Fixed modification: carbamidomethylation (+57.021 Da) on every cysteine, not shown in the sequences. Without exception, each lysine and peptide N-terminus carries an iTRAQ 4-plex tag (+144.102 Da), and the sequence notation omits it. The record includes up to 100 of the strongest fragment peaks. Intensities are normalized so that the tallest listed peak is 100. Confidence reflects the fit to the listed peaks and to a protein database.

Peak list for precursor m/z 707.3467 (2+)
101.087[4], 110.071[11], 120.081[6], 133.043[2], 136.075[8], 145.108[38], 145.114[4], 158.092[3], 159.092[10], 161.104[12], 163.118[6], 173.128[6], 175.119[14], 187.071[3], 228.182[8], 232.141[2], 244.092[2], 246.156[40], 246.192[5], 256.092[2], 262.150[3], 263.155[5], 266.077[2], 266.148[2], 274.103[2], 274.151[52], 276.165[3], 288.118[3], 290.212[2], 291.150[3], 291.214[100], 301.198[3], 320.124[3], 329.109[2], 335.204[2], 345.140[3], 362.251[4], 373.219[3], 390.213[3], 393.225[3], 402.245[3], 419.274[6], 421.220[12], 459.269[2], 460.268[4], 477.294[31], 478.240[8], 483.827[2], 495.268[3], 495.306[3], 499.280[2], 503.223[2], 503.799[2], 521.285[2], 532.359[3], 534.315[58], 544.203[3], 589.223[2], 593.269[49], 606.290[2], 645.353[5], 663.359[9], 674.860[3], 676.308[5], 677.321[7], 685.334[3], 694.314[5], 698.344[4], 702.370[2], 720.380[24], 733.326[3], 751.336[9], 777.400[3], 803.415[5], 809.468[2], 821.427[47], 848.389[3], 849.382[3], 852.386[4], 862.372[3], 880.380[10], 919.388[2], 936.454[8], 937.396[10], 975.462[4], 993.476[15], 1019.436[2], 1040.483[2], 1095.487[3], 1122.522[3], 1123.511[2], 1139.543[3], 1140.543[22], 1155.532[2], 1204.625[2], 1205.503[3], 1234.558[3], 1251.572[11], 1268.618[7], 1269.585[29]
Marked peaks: imm(F) = 120.081; whole tag = 145.108; imm(W) = 159.092; int(GE) = 187.071; int(GEG) = 244.092; a1 = 246.156; int(GDT-H2O) = 256.092; int(GDT) = 274.103; b1 = 274.151; int(TGE) = 288.118; y1 = 291.214; int(FGD) = 320.124; int(TGEG) = 345.140; a2 = 393.225; b2 = 421.220; y2-NH3 = 460.268; y2 = 477.294; b3 = 478.240; y3 = 534.315; b4 = 593.269; y4-H2O = 645.353; y4 = 663.359; b5-H2O = 676.308; b5 = 694.314; p-H2O²⁺ = 698.344; y5-H2O = 702.370; y5 = 720.380; b6-H2O = 733.326; b6 = 751.336; y6-H2O = 803.415; y6 = 821.427; a7 = 852.386; b7-H2O = 862.372; b7 = 880.380; b8-H2O = 919.388; y7 = 936.454; b8 = 937.396; y8-H2O = 975.462; y8 = 993.476; y9-NH3 = 1123.511; y9 = 1140.543
Sequence: EFGDTGEGWK (secure)
Mods: only the fixed ones; Calculated mass: 1412.6816 Da; Intensity explained: 71%; Bond coverage: 9 of 9; Observed mass: 1412.679 Da; Order not shown by the fragments: none

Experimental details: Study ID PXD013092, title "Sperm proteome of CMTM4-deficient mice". Species sampled: Mus musculus. Conditions of this sample: material: sperm; itraq mix: Cmtm4 knockout and wild type. Cleaved with trypsin. The peptides were measured on Q Exactive.